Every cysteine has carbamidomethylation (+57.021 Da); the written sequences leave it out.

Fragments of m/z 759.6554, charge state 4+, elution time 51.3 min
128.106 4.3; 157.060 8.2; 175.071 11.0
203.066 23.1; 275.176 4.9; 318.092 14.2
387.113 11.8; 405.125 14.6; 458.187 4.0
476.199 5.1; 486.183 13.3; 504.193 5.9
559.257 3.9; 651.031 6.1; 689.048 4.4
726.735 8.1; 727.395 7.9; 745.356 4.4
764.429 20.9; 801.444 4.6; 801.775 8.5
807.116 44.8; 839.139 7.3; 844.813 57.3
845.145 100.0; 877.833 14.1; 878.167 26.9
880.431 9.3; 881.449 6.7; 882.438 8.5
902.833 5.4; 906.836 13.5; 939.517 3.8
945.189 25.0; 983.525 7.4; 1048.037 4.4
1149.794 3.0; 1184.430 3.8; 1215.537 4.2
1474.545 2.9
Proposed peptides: {"SDDSVIQLLNPNRQTIYFRDFRPLK": "90%"}
Formula: C136H215N39O40 | Theoretical neutral mass: 3034.5989 Da | Error: -2.1 ppm | Protein: Cell adhesion molecule 1 (CADM1, Q9BY67) | Protein's organism: Homo sapiens | Order not fixed by the main ion series: P11-K25
Fragment ions:
175.071  a2
203.066  b2
318.092  b3
387.113  b4-H2O
405.125  b4
476.199  a5
486.183  b5-H2O
504.193  b5
651.031  y15³⁺
689.048  y16³⁺
726.735  y17³⁺
764.429  y18³⁺
807.116  y19³⁺
844.813  y20³⁺
845.145  y20³⁺+i
877.833  y21³⁺
878.167  y21³⁺+i
906.836  y22³⁺
945.189  y23³⁺
983.525  y24³⁺

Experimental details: Sampled organism(s): Homo sapiens. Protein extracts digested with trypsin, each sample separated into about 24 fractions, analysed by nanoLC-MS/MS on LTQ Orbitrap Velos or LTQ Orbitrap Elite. Digestion was done with trypsin. MS/MS fragmentation: HCD.